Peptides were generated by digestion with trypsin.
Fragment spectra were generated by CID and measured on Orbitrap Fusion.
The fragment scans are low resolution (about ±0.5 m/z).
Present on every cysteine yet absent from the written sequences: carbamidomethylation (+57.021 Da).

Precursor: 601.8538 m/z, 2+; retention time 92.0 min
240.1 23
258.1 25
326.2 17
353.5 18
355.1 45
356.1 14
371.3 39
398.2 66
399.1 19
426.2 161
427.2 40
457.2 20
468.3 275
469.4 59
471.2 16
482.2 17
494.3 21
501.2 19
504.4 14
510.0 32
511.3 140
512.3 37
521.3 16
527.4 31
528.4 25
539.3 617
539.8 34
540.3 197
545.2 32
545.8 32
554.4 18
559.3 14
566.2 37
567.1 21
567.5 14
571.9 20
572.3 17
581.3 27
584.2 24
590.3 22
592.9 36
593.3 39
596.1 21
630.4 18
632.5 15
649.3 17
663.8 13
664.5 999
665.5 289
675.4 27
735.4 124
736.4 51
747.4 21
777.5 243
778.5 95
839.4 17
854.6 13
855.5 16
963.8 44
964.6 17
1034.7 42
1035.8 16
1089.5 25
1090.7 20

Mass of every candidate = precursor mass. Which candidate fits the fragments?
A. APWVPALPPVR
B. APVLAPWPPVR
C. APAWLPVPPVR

APAWLPVPPVR, listed as C.

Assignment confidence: 99%
Matched peaks: 371.3 (y3), 468.3 (y4), 664.5 (y6), 777.5 (y7), 1034.7 (y9), 240.1 (b3), 426.2 (b4), 539.3 (b5), 735.4 (b7), 398.2 (a4), 511.3 (a5), 592.9 (parent-H2O²⁺), 427.2 (b4 iso1), 469.4 (y4 iso1), 665.5 (y6 iso1), 736.4 (b7 iso1), 778.5 (y7 iso1), 1035.8 (y9 iso1)